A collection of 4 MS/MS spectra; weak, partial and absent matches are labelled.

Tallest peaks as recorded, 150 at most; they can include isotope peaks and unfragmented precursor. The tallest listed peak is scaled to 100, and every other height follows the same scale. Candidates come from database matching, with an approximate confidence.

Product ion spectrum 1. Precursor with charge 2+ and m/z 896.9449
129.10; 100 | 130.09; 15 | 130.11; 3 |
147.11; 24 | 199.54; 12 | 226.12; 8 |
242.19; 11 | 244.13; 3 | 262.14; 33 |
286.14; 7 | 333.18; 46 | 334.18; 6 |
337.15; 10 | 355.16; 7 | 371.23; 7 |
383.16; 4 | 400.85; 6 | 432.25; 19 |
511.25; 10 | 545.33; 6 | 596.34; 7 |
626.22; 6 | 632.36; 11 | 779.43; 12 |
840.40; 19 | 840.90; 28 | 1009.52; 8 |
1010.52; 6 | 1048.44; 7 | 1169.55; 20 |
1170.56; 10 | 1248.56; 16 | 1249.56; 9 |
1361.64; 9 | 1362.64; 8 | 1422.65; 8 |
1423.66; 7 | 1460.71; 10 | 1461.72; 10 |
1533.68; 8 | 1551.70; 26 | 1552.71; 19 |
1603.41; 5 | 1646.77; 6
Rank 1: IKEN(-17.03)GVC(+57.02)TEFSLVADK (prob. 70%)
Peak identities:
y1-H2O	129.10
y1-NH3	130.09
y1-H2O+i	130.11
y1	147.11
b2	242.19
y2-H2O	244.13
y2	262.14
internal-VAD	286.14
y3	333.18
y3+i	334.18
internal-KEN(-17.03)-H2O	337.15
internal-KEN(-17.03)	355.16
b3	371.23
internal-EN(-17.03)GV	383.16
y4	432.25
y5	545.33
y6	632.36
y7	779.43
y15^2	840.40
y15^2+i	840.90
y9	1009.52
y9+i	1010.52
y10	1169.55
y10+i	1170.56
b11	1248.56
b11+i	1249.56
b12	1361.64
b12+i	1362.64
y13	1422.65
y13+i	1423.66
b13	1460.71
b13+i	1461.72
y14-H2O	1533.68
y14	1551.70
y14+i	1552.71
b15	1646.77

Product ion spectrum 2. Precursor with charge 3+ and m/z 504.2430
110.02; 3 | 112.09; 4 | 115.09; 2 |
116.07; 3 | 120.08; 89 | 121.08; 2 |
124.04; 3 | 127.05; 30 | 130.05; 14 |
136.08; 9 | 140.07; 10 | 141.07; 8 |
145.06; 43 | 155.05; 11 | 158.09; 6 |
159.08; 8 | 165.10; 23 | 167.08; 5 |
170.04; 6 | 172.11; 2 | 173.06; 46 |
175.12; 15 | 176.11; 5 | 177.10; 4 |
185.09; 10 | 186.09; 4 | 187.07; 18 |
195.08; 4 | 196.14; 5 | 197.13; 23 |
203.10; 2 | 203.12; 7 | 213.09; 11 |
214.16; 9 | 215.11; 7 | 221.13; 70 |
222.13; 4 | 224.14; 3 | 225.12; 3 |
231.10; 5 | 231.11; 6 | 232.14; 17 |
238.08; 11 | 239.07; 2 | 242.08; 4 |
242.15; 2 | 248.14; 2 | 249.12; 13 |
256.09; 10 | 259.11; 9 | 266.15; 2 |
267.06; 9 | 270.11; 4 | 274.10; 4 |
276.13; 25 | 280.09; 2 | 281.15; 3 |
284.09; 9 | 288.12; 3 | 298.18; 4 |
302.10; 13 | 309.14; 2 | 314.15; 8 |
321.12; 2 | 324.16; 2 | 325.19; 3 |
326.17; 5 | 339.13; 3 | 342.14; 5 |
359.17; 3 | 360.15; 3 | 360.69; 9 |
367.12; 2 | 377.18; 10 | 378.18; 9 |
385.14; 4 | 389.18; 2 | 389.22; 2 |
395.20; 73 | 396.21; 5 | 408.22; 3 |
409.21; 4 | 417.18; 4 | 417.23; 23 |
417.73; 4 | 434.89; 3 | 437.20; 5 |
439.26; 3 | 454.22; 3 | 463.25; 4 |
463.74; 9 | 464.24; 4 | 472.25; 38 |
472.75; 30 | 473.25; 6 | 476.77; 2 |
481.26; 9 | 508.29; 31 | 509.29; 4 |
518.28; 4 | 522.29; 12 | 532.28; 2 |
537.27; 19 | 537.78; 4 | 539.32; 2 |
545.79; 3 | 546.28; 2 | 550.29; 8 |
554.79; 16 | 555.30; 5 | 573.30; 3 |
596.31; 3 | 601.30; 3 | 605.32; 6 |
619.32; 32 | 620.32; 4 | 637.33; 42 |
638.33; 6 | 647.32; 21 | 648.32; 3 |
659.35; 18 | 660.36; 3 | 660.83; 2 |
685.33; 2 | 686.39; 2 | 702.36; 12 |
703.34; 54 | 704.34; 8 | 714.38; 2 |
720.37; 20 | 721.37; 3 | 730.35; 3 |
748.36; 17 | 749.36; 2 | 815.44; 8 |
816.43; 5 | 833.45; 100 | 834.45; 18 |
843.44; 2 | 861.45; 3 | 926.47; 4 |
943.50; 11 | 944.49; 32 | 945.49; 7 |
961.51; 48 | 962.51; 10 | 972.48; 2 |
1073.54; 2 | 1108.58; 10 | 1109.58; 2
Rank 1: DGETFQLM(+15.99)N(+0.98)LLGR (prob. 95%)
Monoisotopic mass: 1509.7133 Da
Mass error: -4.1 ppm
Bond coverage: 8 of 12
Residues whose order the peaks leave open: D1-G2, M8-L11
Peak identities:
R-NH3 immonium	112.09
F immonium	120.08
F immonium+i	121.08
a2	145.06
b2-H2O	155.05
y1-NH3	158.09
internal-GE-CO	159.08
b2	173.06
y1	175.12
internal-GE	187.07
internal-ET-CO	203.10
internal-ET-H2O	213.09
internal-QL-CO	214.16
y2-NH3	215.11
internal-TF-CO	221.13
internal-TF-CO+i	222.13
internal-ET	231.10
internal-TF-H2O	231.11
y2	232.14
internal-QL	242.15
internal-FQ-CO	248.14
internal-TF	249.12
internal-GET-H2O	270.11
a3	274.10
internal-FQ	276.13
b3-H2O	284.09
internal-GET	288.12
b3	302.10
internal-TFQ-H2O	359.17
y6^2	360.69
internal-TFQ	377.18
b4-H2O	385.14
internal-QLM(+15.99)	389.18
internal-FQL	389.22
y7^2	417.23
y7^2+i	417.73
y8-NH3^2	472.75
y8-NH3^2+i	473.25
y8^2	481.26
y9-NH3^2	546.28
y9^2	554.79
y9^2+i	555.30
y10-H2O^2	596.31
y10^2	605.32
y11-H2O^2	660.83
y6-NH3	703.34
y6-NH3+i	704.34
y6	720.37
y6+i	721.37
y7-NH3	816.43
y7	833.45
y7+i	834.45
y8-NH3	944.49
y8-NH3+i	945.49
y8	961.51
y8+i	962.51
y9	1108.58
y9+i	1109.58

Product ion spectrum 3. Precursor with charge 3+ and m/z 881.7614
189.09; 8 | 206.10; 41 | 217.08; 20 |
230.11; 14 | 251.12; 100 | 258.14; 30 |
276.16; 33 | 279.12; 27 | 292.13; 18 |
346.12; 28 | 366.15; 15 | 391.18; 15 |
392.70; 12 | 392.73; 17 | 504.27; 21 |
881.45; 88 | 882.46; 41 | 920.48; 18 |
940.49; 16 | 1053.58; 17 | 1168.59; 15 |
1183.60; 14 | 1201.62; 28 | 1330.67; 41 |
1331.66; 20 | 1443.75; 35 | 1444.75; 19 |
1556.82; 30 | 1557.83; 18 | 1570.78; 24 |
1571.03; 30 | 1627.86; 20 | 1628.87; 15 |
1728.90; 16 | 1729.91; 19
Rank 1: MFSEEYQTALLENYH(+57.02)LILDEK (prob. 70%)
Peak identities:
internal-SE-CO	189.09
internal-SE	217.08
internal-QT	230.11
a2	251.12
y2-H2O	258.14
y2	276.16
b2	279.12
internal-YQ	292.13
internal-SEE	346.12
b3	366.15
y3	391.18
y4	504.27
y15-NH3^2	920.48
y9-H2O	1183.60
y9	1201.62
y10	1330.67
y10+i	1331.66
y11	1443.75
y11+i	1444.75
y12	1556.82
y12+i	1557.83
y13	1627.86
y13+i	1628.87
y14	1728.90
y14+i	1729.91

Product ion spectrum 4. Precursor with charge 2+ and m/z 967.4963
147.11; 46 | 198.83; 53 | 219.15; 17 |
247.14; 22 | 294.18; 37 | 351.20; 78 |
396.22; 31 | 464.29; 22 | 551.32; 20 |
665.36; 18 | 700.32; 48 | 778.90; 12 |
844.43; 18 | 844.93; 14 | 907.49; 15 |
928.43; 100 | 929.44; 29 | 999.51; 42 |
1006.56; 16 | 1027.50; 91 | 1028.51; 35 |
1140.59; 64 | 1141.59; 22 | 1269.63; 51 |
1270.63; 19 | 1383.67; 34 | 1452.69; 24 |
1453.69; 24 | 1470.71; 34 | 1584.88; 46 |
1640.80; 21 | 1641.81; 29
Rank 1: VFMQH(+57.02)IDVLENSLGFK (prob. 65%); alternatively VFM(+57.02)QHIDVLENSLGFK (prob. 5%)
The fragments leave the site open.
Peak identities for the leading candidate:
y1	147.11
a2	219.15
b2	247.14
y2	294.18
y3	351.20
y4	464.29
y5	551.32
y6	665.36
b5	700.32
y13^2	778.90
y14^2	844.43
y14^2+i	844.93
y8	907.49
b7	928.43
b7+i	929.44
a8	999.51
y9	1006.56
b8	1027.50
b8+i	1028.51
b9	1140.59
b9+i	1141.59
b10	1269.63
b10+i	1270.63
b11	1383.67
b12-H2O	1452.69
b12-H2O+i	1453.69
b12	1470.71
b14	1640.80
b14+i	1641.81

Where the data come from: Organism: Rattus norvegicus. The protease here was trypsin.